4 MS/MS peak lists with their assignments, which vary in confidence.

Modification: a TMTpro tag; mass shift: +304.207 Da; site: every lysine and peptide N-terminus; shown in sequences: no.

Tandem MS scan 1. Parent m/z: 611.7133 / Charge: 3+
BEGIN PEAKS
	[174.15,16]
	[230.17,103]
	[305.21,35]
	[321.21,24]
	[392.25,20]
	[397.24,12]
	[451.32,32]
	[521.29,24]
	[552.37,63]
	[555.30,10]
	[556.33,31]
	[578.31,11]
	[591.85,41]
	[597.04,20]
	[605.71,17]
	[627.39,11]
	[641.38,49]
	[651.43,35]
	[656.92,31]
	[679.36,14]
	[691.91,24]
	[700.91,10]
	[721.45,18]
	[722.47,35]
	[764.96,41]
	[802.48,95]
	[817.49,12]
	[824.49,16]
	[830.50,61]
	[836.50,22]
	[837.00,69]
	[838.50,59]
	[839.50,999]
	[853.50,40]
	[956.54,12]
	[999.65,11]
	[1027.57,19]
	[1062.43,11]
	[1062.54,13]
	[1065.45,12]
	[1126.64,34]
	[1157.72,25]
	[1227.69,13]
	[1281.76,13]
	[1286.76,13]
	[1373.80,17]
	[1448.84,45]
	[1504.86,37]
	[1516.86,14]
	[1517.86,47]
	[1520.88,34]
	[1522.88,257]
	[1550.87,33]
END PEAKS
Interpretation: SEGTKAVTK [99%]
Backbone bonds with an ion: 8 of 8 | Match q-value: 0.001 | Residues the ladder does not order: none
Ion assignments:
y1 451.32
y2 552.37
y3 651.43
y4 722.47
y7^2 656.92
y8^2 721.45
b1 392.25
b2 521.29
b3 578.31
b4 679.36
b5^2 556.33
b6^2 591.85
b7 1281.76
b7^2 641.38
b8^2 691.91
precursor-18^3 605.71
tag ion 305.21

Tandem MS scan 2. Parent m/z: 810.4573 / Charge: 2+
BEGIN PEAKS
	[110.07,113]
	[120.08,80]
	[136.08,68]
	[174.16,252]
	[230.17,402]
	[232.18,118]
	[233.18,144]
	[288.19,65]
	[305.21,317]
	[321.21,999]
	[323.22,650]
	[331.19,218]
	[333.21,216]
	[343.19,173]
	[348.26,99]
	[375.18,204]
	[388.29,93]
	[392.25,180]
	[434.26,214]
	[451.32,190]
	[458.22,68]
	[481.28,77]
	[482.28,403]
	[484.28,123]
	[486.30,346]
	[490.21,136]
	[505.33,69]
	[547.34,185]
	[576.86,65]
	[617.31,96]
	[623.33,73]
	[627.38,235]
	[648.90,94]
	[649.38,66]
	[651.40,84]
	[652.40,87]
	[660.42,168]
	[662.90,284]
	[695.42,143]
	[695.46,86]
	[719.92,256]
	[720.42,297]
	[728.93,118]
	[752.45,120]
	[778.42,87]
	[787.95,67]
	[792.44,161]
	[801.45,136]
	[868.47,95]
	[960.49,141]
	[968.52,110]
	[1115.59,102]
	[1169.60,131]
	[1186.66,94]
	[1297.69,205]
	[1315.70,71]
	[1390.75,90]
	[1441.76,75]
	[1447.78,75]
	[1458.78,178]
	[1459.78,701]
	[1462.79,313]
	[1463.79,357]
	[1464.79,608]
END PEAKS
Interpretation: SLFSETAEK [80%]; alternatively none of these [20%]
Ion assignments:
y1 451.32
y3 651.40
y4 752.45
y6 968.52
y7 1115.59
b1 392.25
b2 505.33
b3 652.40
b5 868.47
b8 1169.60
precursor-18^2 801.45
Imm-F 120.08
tag ion 305.21

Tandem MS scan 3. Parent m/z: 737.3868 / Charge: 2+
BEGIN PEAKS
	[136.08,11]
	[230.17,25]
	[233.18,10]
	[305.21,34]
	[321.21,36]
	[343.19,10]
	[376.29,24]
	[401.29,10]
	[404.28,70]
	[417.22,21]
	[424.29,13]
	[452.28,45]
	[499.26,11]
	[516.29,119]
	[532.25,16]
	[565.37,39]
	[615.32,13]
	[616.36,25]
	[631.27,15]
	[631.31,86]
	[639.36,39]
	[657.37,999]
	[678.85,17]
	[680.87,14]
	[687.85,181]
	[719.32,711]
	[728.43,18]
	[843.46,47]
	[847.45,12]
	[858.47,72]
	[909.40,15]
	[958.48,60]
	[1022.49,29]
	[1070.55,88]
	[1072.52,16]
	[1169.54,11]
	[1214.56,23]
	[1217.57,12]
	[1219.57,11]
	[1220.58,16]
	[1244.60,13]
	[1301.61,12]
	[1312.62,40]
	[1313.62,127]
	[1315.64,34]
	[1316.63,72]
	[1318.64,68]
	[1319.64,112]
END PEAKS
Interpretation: FLYDDNQRV [90%]
Backbone bonds with an ion: 7 of 8 | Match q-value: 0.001 | Residues the ladder does not order: Q7-R8
Ion assignments:
y4 516.29
y5 631.31
y7 909.40
y8 1022.49
b1 452.28
b2 565.37
b3 728.43
b4 843.46
b5 958.48
b6 1072.52
b8^2 678.85
y4-17 499.26
a1 424.29
Imm-Y 136.08
tag ion 305.21

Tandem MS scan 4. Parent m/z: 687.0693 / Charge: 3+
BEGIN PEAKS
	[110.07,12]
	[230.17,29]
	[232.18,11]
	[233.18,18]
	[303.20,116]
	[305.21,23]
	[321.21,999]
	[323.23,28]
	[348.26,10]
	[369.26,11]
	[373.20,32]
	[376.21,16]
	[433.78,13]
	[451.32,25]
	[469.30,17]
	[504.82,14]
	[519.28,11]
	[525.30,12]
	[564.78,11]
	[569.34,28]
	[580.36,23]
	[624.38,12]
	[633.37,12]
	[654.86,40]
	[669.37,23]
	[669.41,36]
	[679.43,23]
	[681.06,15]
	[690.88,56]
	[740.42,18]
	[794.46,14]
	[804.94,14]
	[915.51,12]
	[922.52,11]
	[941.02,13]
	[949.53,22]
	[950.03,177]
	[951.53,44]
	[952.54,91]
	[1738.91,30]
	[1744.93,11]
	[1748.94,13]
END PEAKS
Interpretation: KEAAEQDVEK [90%]
Backbone bonds with an ion: 9 of 9 | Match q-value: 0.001 | Protein's organism: Homo sapiens | Residues the ladder does not order: none
Ion assignments:
y1 451.32
y2 580.36
y3 679.43
y4 794.46
y5 922.52
b1^2 369.26
b2^2 433.78
b3^2 469.30
b4^2 504.82
b5^2 569.34
b6^2 633.37
b7^2 690.88
b8^2 740.42
b9^2 804.94
precursor-18^3 681.06
tag ion 305.21

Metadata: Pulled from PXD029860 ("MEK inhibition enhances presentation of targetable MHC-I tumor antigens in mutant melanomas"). Source organism: Homo sapiens. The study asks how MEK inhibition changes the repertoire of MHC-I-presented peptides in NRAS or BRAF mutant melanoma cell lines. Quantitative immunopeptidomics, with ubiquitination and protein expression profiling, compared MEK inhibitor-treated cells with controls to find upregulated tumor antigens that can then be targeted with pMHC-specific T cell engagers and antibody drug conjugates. Digested with trypsin. MS2 spectra: HCD, acquired on Orbitrap Exploris 480.